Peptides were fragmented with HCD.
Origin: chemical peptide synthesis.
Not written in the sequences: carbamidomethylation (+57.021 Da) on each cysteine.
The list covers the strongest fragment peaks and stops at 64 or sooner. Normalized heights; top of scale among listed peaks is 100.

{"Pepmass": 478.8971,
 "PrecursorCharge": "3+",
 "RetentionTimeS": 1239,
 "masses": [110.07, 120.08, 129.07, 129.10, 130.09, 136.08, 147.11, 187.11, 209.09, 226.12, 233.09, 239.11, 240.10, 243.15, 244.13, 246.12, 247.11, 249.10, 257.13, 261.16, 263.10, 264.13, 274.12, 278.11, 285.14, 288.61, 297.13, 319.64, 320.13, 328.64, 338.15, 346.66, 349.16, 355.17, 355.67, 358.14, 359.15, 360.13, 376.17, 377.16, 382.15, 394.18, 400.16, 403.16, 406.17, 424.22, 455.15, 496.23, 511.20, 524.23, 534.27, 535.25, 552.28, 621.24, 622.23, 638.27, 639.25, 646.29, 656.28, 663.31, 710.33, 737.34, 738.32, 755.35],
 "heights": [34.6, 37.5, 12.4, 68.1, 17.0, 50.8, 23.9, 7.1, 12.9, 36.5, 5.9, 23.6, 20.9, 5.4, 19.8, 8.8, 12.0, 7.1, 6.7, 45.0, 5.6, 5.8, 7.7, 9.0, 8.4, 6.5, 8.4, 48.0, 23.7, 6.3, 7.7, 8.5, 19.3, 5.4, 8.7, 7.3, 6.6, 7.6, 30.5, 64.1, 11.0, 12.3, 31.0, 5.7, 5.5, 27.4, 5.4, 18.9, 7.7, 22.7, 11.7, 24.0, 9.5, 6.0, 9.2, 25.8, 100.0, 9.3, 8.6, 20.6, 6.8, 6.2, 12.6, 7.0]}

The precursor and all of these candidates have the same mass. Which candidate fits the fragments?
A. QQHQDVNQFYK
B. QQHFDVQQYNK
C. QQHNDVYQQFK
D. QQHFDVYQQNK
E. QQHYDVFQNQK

QQHFDVQQYNK, listed as B.

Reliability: near certain, 99%
Peak annotations: 639.25 [b5-NH3], 129.10 [y1-H2O], 377.16 [b3-NH3], 136.08 [immonium Y], 319.64 [b5-H2O^2], 261.16 [y2], 120.08 [immonium F], 110.07 [immonium H], 400.16 [internal HFD], 376.17 [b3-H2O], 424.22 [y3], 638.27 [b5-H2O], 535.25 [y4-NH3], 147.11 [y1], 239.11 [b2-H2O], 524.23 [b4-NH3], 240.10 [b2-NH3], 663.31 [y5-NH3], 244.13 [y2-NH3], 130.09 [y1-NH3], 738.32 [b6-NH3], 394.18 [b3], 534.27 [y4-H2O], 552.28 [y4], 278.11 [internal YN], 656.28 [b5], 285.14 [internal HF], 755.35 [b6], 257.13 [b2], 328.64 [b5^2], 737.34 [b6-H2O], 263.10 [internal FD], 243.15 [y2-H2O]